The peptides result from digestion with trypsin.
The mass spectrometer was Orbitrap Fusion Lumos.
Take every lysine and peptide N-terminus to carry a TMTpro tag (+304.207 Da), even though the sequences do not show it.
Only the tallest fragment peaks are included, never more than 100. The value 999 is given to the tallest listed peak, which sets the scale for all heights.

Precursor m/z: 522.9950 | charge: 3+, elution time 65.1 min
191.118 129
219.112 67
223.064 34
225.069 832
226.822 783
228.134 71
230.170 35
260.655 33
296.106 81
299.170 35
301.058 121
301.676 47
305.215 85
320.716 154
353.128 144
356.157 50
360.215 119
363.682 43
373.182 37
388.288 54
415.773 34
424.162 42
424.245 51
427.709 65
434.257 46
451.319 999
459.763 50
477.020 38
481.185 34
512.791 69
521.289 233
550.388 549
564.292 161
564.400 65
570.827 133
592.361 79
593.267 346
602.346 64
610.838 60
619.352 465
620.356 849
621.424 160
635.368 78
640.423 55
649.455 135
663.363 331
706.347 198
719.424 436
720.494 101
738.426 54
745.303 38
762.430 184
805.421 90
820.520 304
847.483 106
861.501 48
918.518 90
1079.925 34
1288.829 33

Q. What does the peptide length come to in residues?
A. The peptide has 9 residues.

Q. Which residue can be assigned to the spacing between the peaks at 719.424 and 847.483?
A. The spacing of 128.059 matches glutamine (Q), whose residue mass is 128.059.

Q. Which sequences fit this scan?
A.
* ESVVQAVVK (very strong)

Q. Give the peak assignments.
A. internal VQA (299.170), intact tag (305.215), b1 (434.257), y1 (451.319), b2 (521.289), y2 (550.388), a3 (592.361), b3-H2O (602.346), b3 (620.356), y3 (649.455), b4 (719.424), y4 (720.494), b5 (847.483), b6 (918.518)